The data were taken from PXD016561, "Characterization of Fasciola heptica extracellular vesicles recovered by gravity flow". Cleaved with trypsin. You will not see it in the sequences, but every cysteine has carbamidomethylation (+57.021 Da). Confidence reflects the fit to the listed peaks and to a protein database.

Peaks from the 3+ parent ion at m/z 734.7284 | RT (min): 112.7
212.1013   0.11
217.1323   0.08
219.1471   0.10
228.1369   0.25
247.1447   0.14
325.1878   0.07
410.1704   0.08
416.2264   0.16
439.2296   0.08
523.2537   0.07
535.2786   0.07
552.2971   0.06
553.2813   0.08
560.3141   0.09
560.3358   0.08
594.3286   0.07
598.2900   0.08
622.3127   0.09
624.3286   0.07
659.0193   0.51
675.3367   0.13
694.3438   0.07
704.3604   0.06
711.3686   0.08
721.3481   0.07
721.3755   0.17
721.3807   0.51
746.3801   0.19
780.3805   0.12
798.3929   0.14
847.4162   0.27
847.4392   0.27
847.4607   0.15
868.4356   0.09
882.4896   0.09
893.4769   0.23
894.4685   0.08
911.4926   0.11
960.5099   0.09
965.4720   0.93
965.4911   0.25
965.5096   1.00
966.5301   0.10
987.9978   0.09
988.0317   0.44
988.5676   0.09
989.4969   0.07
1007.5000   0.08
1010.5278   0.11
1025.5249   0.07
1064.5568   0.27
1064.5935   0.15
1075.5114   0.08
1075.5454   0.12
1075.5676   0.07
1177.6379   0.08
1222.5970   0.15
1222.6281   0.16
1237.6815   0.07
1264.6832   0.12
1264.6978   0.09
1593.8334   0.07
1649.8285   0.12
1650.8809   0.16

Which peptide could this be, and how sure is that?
{"INPNLGSELSIVPFPAHPSGR": "very strong"}

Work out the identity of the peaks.
* 416.2264 = y4
* 553.2813 = y5
* 624.3286 = y6
* 721.3755 = y7
* 868.4356 = y8
* 965.4911 = y9
* 1064.5568 = y10
* 1177.6379 = y11
* 1264.6832 = y12
* 1593.8334 = y15
* 1650.8809 = y16
* 882.4896 = y17++
* 988.0317 = y19++
* 659.0193 = y19+++
* 228.1369 = b2
* 325.1878 = b3
* 439.2296 = b4
* 1025.5249 = b10
* 1237.6815 = b12
* 704.3604 = y7-NH3
* 535.2786 = b5-NH3
* 1007.5000 = b10-H2O